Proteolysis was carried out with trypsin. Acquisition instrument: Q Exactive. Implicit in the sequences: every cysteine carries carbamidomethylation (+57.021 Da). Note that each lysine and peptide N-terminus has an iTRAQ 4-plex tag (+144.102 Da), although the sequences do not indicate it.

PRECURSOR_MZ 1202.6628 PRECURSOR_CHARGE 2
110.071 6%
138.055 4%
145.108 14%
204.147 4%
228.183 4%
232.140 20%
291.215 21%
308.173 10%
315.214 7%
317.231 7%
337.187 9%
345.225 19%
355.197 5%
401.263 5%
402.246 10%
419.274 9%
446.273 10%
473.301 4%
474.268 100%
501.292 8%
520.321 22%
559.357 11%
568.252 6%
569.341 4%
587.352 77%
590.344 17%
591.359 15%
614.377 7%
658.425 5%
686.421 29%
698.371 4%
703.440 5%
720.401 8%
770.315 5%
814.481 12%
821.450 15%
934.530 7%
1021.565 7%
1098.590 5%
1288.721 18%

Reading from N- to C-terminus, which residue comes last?
Lysine (K)

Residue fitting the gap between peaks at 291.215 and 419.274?
The residue mass of glutamine (Q) is 128.059, which matches the gap of 128.059.

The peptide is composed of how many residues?
20 residues long.

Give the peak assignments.
y1 (291.215); y2 (419.274); y3 (520.321); y4 (591.359); y5 (720.401); y6 (821.450); y7 (934.530); y8 (1021.565); y11 (1288.721); b1 (232.140); b2 (345.225); b3 (474.268); b4 (587.352); b5 (686.421); b6 (814.481); y2-H2O (401.263); y2-NH3 (402.246); b4-H2O (569.341); b9-H2O (1098.590); a1 (204.147); a2 (317.231); a3 (446.273); a4 (559.357); a5 (658.425); PGLS internal (355.197); whole tag (145.108)

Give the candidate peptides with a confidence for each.
SIELVQSTNPGLSITEATQK
Match probability: 99%
Not ruled out: none close

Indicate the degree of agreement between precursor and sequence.
We calculate m/z 1202.6623, so the error is +0.4 ppm.

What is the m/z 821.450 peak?
The ion observed at m/z 821.450 is y6. It represents the last 6 residues (TEATQK), charge 1+.